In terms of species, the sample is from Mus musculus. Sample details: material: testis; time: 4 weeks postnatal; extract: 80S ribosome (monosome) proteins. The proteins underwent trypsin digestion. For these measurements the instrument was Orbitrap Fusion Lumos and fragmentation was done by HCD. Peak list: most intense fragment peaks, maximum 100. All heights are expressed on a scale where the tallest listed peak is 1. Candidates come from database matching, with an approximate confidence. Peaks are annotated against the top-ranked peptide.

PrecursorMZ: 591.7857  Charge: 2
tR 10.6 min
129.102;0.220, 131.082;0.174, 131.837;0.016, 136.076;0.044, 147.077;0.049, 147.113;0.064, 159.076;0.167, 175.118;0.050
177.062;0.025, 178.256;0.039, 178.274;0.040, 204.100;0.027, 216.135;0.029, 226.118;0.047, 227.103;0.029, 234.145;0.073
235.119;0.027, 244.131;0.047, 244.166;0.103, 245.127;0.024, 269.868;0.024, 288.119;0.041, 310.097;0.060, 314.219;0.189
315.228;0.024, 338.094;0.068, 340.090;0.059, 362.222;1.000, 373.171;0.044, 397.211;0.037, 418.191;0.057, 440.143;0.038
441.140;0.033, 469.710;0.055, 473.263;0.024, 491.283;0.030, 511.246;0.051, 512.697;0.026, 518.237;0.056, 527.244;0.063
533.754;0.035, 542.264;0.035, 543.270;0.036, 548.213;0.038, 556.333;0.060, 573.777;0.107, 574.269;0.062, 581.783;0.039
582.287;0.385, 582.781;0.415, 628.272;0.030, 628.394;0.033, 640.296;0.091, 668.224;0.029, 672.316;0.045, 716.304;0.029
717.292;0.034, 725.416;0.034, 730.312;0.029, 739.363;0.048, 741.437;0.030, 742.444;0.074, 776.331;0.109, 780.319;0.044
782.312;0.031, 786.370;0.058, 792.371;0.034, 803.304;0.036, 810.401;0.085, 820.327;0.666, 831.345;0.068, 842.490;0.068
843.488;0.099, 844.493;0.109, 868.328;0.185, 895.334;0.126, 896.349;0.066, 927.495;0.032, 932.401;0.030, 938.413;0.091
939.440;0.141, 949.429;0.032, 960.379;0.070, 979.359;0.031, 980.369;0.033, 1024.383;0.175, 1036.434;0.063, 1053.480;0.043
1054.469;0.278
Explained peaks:
m/z 147.113: y1
m/z 234.145: y2
m/z 397.211: y3
m/z 511.246: y4
m/z 640.296: y5
m/z 739.363: y6
m/z 810.401: y7
m/z 939.440: y8
m/z 1054.469: y9
m/z 244.131: b2
m/z 373.171: b3
m/z 543.270: b5
m/z 672.316: b6
m/z 786.370: b7
m/z 949.429: b8
m/z 129.102: y1-H2O
m/z 226.118: b2-H2O
m/z 227.103: b2-NH3
m/z 932.401: b8-NH3
m/z 216.135: a2
m/z 582.781: parent-H2O++
m/z 136.076: imm. Y
Interpretation: KDEAVENYSK - confident
Modifications: none | Calculated mass: 1181.5564 Da | Intensity explained: 25% | Backbone bonds with an ion: 9 of 9 | Residues the ladder does not order: none